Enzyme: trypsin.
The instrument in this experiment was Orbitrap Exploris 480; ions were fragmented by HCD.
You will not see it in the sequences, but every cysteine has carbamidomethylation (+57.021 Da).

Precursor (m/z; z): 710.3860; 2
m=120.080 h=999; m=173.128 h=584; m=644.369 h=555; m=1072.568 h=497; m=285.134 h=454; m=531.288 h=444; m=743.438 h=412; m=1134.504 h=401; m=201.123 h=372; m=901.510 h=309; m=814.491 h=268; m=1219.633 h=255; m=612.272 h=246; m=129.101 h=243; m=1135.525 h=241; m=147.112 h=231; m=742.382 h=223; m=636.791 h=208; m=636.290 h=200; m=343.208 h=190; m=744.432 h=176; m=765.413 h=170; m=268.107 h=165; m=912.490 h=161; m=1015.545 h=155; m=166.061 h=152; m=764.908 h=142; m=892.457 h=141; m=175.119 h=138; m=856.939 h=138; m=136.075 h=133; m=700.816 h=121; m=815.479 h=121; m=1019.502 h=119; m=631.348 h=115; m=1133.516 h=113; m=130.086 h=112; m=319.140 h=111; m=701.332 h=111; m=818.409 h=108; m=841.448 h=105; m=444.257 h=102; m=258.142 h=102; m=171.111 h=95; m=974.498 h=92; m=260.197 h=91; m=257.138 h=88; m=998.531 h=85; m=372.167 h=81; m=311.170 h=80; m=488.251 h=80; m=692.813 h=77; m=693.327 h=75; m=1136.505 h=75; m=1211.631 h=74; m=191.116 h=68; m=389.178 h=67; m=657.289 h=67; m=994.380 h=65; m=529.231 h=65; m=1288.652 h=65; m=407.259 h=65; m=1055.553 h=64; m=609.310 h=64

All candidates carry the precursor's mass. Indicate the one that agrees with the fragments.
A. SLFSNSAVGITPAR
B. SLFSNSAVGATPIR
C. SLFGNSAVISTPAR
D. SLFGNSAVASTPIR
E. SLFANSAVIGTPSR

C, peptide SLFGNSAVISTPAR. In terms of matched b and y ions, the counts are 7 for A, 5 for B, 11 for C, 9 for D and 5 for E.

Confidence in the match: very strong, 99%
Annotated peaks: 120.080 [Imm-F], 171.111 [internal-AV], 173.128 [a2], 175.119 [y1], 201.123 [b2], 258.142 [internal-SAV], 319.140 [internal-FGN], 343.208 [y3], 444.257 [y4], 531.288 [y5], 644.369 [y6], 743.438 [y7], 901.510 [y9], 998.531 [y10-NH3], 1015.545 [y10], 1055.553 [y11-NH3], 1072.568 [y11], 1219.633 [y12]